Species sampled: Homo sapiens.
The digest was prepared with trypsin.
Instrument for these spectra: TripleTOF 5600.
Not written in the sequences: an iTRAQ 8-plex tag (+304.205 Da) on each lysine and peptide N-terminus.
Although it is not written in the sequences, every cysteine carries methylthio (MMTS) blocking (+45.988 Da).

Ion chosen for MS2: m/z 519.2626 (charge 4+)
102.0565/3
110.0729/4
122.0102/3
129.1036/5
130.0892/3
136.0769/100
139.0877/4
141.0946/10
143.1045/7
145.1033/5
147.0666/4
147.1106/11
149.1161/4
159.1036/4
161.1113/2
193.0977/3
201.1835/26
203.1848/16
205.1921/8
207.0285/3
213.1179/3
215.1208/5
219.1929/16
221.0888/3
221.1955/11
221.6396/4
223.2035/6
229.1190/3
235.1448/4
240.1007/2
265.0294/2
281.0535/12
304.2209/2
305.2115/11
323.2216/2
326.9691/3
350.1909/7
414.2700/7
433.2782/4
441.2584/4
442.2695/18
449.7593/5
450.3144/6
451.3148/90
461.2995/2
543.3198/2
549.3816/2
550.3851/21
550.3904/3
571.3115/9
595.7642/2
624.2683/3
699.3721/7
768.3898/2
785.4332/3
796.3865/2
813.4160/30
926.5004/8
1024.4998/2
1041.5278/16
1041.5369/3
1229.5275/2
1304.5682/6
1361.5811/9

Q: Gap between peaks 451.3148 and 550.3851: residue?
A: With a residue mass of 99.0684, valine (V) matches the gap of 99.0703.

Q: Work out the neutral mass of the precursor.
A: 2073.021 Da, from (m/z − 1.00728) × 4.

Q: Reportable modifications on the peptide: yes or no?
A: No modifications to list.

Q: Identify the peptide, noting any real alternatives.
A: HEQNIDCGGGYVK, confident, 99%

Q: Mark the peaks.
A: 136.0769 imm Y, 451.3148 y1, 813.4160 b4, 550.3851 y2, 442.2695 b1, 1041.5278 b6, 305.2115 cleaved tag, 571.3115 b2, 1361.5811 b10, 926.5004 b5, 414.2700 a1, 350.1909 b3^2+, 699.3721 b3, 1304.5682 b9, 110.0729 imm H, 221.6396 b1^2+, 229.1190 int(ID), 624.2683 b8^2+, 1024.4998 b6-NH3, 595.7642 b7^2+, 543.3198 a2, 1229.5275 b8-H2O, 796.3865 b4-NH3, 265.0294 int(DC)

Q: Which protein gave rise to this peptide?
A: Calreticulin (CALR, P27797), residues 99 to 111.

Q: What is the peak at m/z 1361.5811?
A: Assignment for m/z 1361.5811: b10, i.e. the first 10 residues (HEQNIDCGGG), charge 1+.

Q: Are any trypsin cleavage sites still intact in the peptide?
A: The peptide contains none.